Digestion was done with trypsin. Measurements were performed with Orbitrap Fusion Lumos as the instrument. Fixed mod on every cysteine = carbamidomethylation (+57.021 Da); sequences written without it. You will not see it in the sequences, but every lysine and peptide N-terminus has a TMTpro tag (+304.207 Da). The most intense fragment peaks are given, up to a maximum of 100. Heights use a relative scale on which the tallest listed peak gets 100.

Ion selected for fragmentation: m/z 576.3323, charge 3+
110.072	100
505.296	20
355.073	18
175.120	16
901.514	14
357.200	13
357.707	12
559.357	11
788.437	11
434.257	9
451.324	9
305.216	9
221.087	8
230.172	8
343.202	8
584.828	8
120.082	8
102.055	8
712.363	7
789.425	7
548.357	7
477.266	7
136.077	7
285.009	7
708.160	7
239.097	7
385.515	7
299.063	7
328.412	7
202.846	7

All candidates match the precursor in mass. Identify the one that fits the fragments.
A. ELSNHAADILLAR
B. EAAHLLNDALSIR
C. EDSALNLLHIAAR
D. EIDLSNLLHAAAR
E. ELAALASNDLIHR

B
Matches (b and y ions) = 2 for A, 8 for B, 2 for C, 2 for D and 2 for E.

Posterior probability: 0.99
Peaks accounted for: [(110.072, "imm. H"), (505.296, "b2"), (175.120, "y1"), (901.514, "y8"), (357.200, "b4++"), (559.357, "y5"), (788.437, "y7"), (434.257, "b1"), (305.216, "tag ion"), (584.828, "b8++"), (102.055, "imm. E")]